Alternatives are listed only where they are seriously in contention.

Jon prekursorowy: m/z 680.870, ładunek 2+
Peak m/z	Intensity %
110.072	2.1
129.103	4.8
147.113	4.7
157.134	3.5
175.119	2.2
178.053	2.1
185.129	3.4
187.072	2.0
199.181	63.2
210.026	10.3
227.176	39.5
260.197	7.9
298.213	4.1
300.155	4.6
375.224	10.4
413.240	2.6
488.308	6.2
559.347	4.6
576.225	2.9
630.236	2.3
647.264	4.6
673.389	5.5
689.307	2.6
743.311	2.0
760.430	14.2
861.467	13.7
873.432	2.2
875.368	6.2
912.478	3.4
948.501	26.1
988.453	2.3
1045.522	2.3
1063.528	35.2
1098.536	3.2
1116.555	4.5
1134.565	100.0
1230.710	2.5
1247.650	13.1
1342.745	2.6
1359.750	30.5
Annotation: y1 = 147.113, y2 = 260.197, y3 = 375.224, y4 = 488.308, y5 = 559.347, y6 = 673.389, y8 = 861.467, y9 = 948.501, y10 = 1063.528, y11 = 1134.565, y12 = 1247.650, b2 = 227.176, b3 = 298.213, b4 = 413.240, b9 = 873.432, y1-H2O = 129.103, y10-H2O = 1045.522, y11-H2O = 1116.555, a2 = 199.181, internal LA-CO = 157.134, internal LA = 185.129, internal AD = 187.072, internal LAD = 300.155
Peptide matches:
1. ILADSTSNAIDLK: almost certain, 99%
Chemical formula: C58H101N15O22
Matched intensity: 79%
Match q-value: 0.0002
Organism: Acanthamoeba castellanii

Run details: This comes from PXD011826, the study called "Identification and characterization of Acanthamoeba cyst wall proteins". The sample was prepared from Acanthamoeba castellanii str. Neff. Conditions of this sample: strain: Neff; material: purified mature cyst walls. Enzymatic digestion was performed using trypsin.